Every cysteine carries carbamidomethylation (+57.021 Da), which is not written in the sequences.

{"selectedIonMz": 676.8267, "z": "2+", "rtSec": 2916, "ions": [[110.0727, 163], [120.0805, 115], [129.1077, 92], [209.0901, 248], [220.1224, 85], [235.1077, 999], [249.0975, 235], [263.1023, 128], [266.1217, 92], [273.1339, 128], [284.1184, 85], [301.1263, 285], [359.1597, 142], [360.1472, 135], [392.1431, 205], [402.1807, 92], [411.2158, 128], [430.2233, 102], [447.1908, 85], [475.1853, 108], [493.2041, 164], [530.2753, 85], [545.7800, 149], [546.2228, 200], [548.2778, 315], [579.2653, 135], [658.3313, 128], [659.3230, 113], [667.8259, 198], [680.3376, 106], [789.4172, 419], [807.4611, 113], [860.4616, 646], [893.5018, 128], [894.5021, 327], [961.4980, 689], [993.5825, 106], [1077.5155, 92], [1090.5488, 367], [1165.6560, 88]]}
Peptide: DFETAIQHYTK
Confidence: high, 99%
Elemental formula: C61H89N15O20
Precursor mass error: -1.5 ppm
Matched intensity: 69%
Bonds covered: 6 of 10
Ion assignments: {"y3": 411.2158, "y4": 548.2778, "y6": 789.4172, "y7": 860.4616, "y8": 961.4980, "y9": 1090.5488, "y9^2": 545.7800, "b2": 263.1023, "b3": 392.1431, "y4-H2O": 530.2753, "y5-H2O": 658.3313, "y5-NH3": 659.3230, "b4-H2O": 475.1853, "b5-H2O": 546.2228, "a2": 235.1077, "precursor-H2O^2": 667.8259, "internal-QH": 266.1217, "internal-HY-CO": 273.1339, "internal-HY": 301.1263, "imm. H": 110.0727, "imm. F": 120.0805}

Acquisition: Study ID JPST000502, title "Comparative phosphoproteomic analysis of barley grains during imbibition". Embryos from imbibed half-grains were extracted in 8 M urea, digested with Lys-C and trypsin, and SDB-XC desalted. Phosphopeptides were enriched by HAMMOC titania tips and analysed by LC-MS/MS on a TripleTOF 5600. The sample: organism: Hordeum vulgare; strain: Golden Promise; material: embryo; extract: phosphopeptide enrichment (HAMMOC, titania). Proteins were cut into peptides with trypsin. Run on TripleTOF 5600.